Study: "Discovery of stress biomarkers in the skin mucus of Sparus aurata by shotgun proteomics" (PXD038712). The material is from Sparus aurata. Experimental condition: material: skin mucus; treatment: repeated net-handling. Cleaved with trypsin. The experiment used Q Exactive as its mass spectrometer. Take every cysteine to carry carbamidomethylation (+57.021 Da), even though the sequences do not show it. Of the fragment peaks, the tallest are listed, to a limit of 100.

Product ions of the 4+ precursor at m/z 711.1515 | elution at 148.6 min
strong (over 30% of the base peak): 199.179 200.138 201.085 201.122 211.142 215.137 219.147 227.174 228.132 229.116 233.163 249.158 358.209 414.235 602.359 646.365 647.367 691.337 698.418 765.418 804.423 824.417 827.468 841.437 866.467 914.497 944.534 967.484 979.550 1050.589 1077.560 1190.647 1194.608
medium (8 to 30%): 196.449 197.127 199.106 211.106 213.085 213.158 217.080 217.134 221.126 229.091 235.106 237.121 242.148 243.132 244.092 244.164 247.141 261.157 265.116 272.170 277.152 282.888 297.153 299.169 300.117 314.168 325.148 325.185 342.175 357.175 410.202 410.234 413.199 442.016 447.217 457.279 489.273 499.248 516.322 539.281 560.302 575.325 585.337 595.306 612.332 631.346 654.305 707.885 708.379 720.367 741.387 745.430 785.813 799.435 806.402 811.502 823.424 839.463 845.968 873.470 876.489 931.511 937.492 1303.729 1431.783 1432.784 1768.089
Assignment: AEIANLQTIPLFVQLLYSPVDNVKR, high, 99%
PTMs: none
Elemental formula: C131H213N33O37
Calculated monoisotopic mass: 2840.5800 Da
Explained intensity: 37%
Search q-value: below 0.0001
Observed mass: 2840.577 Da
Peaks accounted for:
201.085,b2
299.169,int IAN
314.168,b3
358.209,int PLF
414.235,y7++
447.217,int YSPV
457.279,int PLFV
499.248,b5
516.322,y4
539.281,y9++
585.337,int PLFVQ
595.306,b6-NH3
612.332,b6
631.346,y5
698.418,int PLFVQL
707.885,y12-NH3++
823.424,b8-H2O
824.417,b8-NH3
827.468,y7
839.463,y14++
841.437,b8
914.497,y8
937.492,b9-NH3
944.534,y16++
1077.560,y9
1190.647,y10
1303.729,y11
1431.783,y12
1432.784,y12 13C